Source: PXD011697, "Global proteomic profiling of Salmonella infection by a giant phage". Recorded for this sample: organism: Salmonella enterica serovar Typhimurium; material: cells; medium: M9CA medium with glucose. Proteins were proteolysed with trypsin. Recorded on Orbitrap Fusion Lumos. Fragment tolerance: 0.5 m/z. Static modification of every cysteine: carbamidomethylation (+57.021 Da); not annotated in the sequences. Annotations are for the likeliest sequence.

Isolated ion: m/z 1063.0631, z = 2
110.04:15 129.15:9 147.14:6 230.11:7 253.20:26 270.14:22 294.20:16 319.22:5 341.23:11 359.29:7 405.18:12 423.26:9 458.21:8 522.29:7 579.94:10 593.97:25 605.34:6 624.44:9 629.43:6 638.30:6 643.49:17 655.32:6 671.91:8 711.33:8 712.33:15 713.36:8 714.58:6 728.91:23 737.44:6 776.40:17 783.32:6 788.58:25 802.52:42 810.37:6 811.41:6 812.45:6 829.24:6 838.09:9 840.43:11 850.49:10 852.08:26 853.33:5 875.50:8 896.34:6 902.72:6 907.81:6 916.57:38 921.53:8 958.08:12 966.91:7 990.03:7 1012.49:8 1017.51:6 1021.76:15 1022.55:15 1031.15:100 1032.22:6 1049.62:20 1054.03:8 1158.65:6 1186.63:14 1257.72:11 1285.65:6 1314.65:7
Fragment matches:
| m/z | ion |
|---|---|
| 147.14 | y1 |
| 294.20 | y2 |
| 423.26 | y3 |
| 522.29 | y4 |
| 783.32 | y6 |
| 840.43 | y7 |
| 638.30 | y12++ |
| 270.14 | b2 |
| 624.44 | b6 |
| 737.44 | b7 |
| 850.49 | b8 |
| 921.53 | b9 |
| 1049.62 | b11 |
| 1186.63 | b12 |
| 1285.65 | b13 |
| 643.49 | b13++ |
| 671.91 | b14++ |
| 728.91 | b15++ |
| 802.52 | b16++ |
| 916.57 | b18++ |
| 990.03 | b19++ |
| 129.15 | y1-H2O |
| 405.18 | y3-H2O |
| 629.43 | y12-H2O++ |
| 253.20 | b2-NH3 |
| 1158.65 | a12 |
| 593.97 | b12++ or y11-H2O++ |
| 1054.03 | parent-H2O++ |
| 110.04 | Imm-H |
Putative IDs:
#1 LRPGAELLAGAHVGNFVEM(+15.99)K (0.99)
Modifications: oxidation on M19 | Monoisotopic mass: 2124.1150 Da | Error: -1.6 ppm | Matched intensity: 49% | Backbone bonds with an ion: 14 of 19 | Precursor neutral mass: 2124.112 Da | Residues the ladder does not order: L1-R2, P3-E6, G10-A11